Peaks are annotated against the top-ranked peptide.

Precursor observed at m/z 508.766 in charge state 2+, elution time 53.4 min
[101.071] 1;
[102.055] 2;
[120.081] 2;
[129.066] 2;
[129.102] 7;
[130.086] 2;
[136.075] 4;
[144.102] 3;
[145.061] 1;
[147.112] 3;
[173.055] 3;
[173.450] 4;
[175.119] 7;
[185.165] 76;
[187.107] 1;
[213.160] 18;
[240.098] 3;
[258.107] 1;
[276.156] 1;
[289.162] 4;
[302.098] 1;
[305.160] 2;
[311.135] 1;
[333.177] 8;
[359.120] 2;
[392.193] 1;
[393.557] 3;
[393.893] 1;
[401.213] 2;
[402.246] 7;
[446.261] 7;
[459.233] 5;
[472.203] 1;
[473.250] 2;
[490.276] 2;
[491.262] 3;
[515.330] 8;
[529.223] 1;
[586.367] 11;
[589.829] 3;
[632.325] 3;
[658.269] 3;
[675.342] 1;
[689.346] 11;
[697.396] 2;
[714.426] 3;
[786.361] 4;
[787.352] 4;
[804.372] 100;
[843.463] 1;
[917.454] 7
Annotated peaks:
* 147.112 = y1 +K
* 276.156 = y2 +E
* 333.177 = y3 +G
* 446.261 = y4 +L
* 632.325 = y6 +GE
* 689.346 = y7 +G
* 804.372 = y8 +N(+0.98)
* 917.454 = y9 +I
* 459.233 = y9^2
* 213.160 = b2 +VI
* 129.102 = y1-H2O
* 130.086 = y1-NH3
* 786.361 = y8-H2O
* 787.352 = y8-NH3
* 185.165 = a2
* 145.061 = int. N(+0.98)G-CO
* 173.055 = int. N(+0.98)G
* 359.120 = int. N(+0.98)GGE
* 102.055 = imm(E)
Best hit: VIN(+0.98)GGELGEK
Conf.: confident, 99%
Modified residues: deamidation on N3; Formula: C43H73N11O17; Theoretical neutral mass: 1015.5186 Da; Intensity explained: 74%; Cleavages seen: 8 of 9; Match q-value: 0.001; Protein: Pyruvate kinase (pyk, A0ABV1D8B3); Residues: 145-154; Protein's organism: Enterocloster hominis; Neutral mass: 1015.517 Da

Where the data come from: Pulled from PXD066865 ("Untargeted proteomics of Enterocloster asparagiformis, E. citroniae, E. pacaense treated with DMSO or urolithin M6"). The sample: material: cell lysate; treatment: vehicle (DMSO); time: 4 h. The digesting enzyme was trypsin. The mass spectrometer used for acquisition was Orbitrap Fusion.